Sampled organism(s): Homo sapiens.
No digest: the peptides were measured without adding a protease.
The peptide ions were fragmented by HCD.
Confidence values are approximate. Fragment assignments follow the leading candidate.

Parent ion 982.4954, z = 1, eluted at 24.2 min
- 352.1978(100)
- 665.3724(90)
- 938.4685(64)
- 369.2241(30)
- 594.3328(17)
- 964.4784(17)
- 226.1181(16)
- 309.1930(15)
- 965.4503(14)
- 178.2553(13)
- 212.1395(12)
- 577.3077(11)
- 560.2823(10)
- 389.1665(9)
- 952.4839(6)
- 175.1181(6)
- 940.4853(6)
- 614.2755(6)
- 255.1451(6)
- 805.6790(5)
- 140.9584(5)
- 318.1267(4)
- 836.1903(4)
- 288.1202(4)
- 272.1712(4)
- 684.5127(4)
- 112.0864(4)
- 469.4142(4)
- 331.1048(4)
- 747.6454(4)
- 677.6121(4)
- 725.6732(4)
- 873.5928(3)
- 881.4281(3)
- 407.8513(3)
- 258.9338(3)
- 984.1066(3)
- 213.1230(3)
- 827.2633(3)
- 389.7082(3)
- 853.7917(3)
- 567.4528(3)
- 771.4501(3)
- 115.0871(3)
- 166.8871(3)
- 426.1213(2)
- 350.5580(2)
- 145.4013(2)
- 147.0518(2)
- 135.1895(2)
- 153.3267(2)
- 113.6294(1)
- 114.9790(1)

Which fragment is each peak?
112.09 Imm-R-NH3; 175.12 y1; 272.17 y2; 288.12 int SEA; 318.13 b3; 369.22 y3; 389.17 b4; 577.31 y5-NH3; 594.33 y5; 614.28 b6; 665.37 y6; 964.48 p-H2O

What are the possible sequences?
{"TSEAPQPPR": "high"}

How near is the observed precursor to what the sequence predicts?
Theoretical m/z 982.4952; mass error +0.2 ppm.

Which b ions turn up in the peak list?
b3, b4 and b6.

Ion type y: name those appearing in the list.
y1, y2, y3, y5 and y6.

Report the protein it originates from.
Mortality factor 4-like protein 2 (MORF4L2, Q15014), residues 91 to 99.